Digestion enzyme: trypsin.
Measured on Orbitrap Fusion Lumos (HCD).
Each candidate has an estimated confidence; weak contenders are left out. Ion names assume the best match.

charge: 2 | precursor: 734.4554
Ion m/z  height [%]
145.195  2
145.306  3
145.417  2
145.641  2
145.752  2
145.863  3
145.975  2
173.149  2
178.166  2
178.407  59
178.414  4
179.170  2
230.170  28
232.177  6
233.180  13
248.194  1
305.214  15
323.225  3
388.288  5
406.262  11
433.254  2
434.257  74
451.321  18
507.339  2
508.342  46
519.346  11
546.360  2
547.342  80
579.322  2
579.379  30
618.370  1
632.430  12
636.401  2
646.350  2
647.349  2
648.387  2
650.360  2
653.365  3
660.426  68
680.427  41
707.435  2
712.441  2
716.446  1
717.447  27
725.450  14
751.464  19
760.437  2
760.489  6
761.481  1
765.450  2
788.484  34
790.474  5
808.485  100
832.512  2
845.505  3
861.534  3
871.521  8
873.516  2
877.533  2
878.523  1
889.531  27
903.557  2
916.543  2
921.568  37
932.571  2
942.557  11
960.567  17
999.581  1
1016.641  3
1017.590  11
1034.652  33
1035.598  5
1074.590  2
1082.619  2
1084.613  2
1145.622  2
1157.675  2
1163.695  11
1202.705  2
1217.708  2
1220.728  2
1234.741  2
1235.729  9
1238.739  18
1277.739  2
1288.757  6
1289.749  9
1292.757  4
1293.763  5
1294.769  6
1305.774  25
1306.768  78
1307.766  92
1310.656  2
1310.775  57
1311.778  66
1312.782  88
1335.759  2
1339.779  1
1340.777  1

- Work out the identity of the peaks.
  305.214,whole tag
406.262,a1
434.257,b1
451.321,y1
508.342,y2
519.346,a2
547.342,b2
579.379,y3
632.430,a3
660.426,b3
680.427,y4
717.447,b4
725.450,prec-H2O^2+
751.464,y5
760.489,a5
788.484,b5
790.474,y6-H2O
808.485,y6
861.534,a6
871.521,b6-H2O
889.531,b6
903.557,y7-H2O
921.568,y7
932.571,a7
942.557,b7-H2O
960.567,b7
999.581,b8-H2O
1016.641,y8-H2O
1017.590,b8
1034.652,y8

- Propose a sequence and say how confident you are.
  [TMTpro]-ELIGATAGK[TMTpro]
Confidence: very strong
Close rivals: n/a

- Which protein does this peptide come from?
  Argininosuccinate lyase (ASL, P04424), residues 98 to 106.

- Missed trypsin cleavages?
  Zero.

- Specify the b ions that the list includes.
  b1, b2, b3, b4, b5, b6, b7 and b8.